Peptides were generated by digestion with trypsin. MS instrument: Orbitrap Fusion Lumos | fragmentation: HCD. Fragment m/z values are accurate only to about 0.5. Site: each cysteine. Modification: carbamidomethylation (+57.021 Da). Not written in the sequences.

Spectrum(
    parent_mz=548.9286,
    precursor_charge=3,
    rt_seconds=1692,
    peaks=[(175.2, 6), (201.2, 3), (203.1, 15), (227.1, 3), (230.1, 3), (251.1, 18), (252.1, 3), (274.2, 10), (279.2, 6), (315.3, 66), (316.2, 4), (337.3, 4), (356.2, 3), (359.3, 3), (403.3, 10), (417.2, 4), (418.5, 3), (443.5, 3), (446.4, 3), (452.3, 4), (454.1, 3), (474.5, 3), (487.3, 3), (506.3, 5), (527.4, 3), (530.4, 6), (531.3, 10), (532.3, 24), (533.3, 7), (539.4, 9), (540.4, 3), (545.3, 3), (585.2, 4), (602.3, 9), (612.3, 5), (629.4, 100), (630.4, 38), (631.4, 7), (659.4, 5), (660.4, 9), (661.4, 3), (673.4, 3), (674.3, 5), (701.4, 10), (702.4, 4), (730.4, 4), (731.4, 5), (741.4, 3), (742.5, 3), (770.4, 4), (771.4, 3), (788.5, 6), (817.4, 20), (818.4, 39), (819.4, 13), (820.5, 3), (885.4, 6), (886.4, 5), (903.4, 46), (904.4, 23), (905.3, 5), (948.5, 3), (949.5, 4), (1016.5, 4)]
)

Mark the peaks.
175.2: y1+, 230.1: b2+, 274.2: y2+, 315.3: y5++, 359.3: b3+, 403.3: y3+, 452.3: b8++, 487.3: b4+, 532.3: y4+, 533.3: y4+ iso1, 585.2: b5-NH3+, 602.3: b5+, 629.4: y5+, 630.4: y5+ iso1, 701.4: b6+, 702.4: b6+ iso1, 742.5: y6+, 770.4: b7-H2O+, 788.5: b7+, 885.4: b8-H2O+, 903.4: b8+, 904.4: b8+ iso1, 1016.5: b9+

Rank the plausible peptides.
#1 DNEKDVSDIPEEVR [0.99]

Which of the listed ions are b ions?
b2, b3, b4, b5, b6, b7, b8 and b9.

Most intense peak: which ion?
You are looking at y5+ at m/z 629.4, which corresponds to the last 5 residues (PEEVR), charge 1+.

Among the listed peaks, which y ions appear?
y1, y2, y3, y4, y5 and y6.

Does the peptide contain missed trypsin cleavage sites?
Missed sites: 1, after K4.